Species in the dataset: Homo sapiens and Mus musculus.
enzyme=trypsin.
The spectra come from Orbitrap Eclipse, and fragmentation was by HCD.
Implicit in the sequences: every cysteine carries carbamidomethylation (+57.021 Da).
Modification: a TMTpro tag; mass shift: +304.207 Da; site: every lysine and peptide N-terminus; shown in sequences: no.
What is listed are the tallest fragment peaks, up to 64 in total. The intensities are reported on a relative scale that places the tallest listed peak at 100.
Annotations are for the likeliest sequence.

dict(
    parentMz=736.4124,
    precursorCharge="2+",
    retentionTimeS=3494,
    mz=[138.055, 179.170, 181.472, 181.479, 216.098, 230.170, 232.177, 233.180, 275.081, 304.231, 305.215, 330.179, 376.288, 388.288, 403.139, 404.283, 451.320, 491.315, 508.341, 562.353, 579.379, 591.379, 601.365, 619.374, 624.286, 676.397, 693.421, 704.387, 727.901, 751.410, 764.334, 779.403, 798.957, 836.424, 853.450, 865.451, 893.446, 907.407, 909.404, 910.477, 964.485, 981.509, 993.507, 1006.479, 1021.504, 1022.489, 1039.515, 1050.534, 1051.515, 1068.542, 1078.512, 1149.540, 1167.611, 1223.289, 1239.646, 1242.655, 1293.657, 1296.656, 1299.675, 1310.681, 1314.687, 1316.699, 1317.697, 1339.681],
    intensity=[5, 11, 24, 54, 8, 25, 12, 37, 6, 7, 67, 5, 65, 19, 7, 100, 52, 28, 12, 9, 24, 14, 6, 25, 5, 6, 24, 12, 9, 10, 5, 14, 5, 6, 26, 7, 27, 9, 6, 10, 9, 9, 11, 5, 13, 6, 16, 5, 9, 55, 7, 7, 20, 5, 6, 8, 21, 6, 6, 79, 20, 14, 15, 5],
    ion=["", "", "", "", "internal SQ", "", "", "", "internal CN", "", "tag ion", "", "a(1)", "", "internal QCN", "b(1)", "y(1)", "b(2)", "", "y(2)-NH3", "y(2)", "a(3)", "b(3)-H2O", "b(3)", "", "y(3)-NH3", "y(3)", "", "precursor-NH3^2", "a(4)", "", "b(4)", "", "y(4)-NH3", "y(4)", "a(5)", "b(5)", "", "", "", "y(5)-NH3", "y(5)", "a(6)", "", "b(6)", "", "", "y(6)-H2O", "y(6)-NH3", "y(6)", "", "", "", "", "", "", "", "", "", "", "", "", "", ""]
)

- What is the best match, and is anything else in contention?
  1. VSQCNQK: high, 99%

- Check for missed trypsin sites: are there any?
  None.

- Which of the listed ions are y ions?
  y1, y2, y3, y4, y5 and y6.